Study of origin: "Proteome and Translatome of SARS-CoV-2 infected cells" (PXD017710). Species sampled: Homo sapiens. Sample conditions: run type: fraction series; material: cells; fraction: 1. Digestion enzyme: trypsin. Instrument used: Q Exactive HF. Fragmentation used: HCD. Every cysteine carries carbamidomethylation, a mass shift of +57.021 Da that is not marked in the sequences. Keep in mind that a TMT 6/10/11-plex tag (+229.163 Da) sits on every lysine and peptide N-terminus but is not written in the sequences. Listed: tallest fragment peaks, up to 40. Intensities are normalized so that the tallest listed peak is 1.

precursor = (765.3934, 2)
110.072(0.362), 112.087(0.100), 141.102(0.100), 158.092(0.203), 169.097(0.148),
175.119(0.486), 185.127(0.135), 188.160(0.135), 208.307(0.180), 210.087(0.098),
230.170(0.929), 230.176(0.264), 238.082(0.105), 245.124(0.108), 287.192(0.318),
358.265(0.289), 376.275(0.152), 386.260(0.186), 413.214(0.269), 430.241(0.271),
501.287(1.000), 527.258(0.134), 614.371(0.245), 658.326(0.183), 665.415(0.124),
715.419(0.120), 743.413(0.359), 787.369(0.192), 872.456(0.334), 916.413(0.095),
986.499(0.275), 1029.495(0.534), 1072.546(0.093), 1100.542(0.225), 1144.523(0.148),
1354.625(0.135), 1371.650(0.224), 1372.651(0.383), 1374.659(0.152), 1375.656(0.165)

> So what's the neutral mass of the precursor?
Multiplying (m/z − 1.00728) by 2 gives a neutral mass of 1528.772 Da.

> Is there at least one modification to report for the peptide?
Yes, specifically deamidation on Q5.

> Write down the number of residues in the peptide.
It contains 12 residues.

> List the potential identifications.
GVDLQ(+0.98)ENNPASR
Assignment confidence: 99%

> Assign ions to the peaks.
b(3) (501.29), tag ion (230.17), y(9) (1029.50), y(1) (175.12), b(5) (743.41), b(6) (872.46), b(1) (287.19), a(2) (358.27), b(7) (986.50), y(4) (430.24), y(4)-NH3 (413.21), b(4) (614.37), b(8) (1100.54), y(1)-NH3 (158.09), y(7) (787.37), b(2) (386.26), y(6) (658.33), y(10) (1144.52), int. PA (169.10), y(5)-NH3 (527.26), a(5) (715.42), y(2)-NH3 (245.12), imm R-NH3 (112.09), int. PA-CO (141.10), y(8) (916.41), a(8) (1072.55)